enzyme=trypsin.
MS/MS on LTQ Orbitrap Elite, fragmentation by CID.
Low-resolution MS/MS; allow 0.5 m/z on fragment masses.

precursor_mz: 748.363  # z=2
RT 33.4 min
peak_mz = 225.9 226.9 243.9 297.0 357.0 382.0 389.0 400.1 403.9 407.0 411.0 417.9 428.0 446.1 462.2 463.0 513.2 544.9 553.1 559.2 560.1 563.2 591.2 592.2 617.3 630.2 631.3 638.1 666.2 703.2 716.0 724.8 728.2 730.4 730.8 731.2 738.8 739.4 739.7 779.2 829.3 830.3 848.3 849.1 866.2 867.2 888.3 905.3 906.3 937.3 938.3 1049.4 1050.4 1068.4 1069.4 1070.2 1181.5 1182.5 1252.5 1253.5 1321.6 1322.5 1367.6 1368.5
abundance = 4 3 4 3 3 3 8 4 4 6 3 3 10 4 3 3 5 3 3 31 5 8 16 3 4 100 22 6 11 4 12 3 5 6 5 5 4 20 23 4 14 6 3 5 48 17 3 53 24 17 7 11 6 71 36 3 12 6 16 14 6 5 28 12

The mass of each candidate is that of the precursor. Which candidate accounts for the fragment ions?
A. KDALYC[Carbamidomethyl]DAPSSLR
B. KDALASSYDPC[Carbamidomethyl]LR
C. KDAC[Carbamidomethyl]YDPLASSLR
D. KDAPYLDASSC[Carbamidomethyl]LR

A = KDALYC[Carbamidomethyl]DAPSSLR. b and y ions with a match: 14 for A, 9 for B, 8 for C and 6 for D.

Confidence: almost certain
Marked peaks: 630.2 -> y6, 1068.4 -> y9, 905.3 -> y8, 866.2 -> b7, 1069.4 -> y9 13C, 559.2 -> y5, 1367.6 -> y12, 906.3 -> y8 13C, 631.3 -> y6 13C, 739.4 -> prec-H2O++, 867.2 -> b7 13C, 937.3 -> b8, 1252.5 -> y11, 591.2 -> b5, 1253.5 -> y11 13C, 1368.5 -> y12 13C, 1181.5 -> y10, 428.0 -> b4, 563.2 -> a5, 938.3 -> b8 13C, 1182.5 -> y10 13C, 1321.6 -> b12, 1322.5 -> b12 13C, 728.2 -> y7-NH3, 560.1 -> y5 13C, 849.1 -> b7-NH3, 243.9 -> b2, 400.1 -> a4, 225.9 -> b2-H2O, 848.3 -> b7-H2O, 357.0 -> y3-H2O, 888.3 -> y8-NH3, 297.0 -> b3-H2O, 411.0 -> b4-NH3, 462.2 -> y4, 592.2 -> b5 13C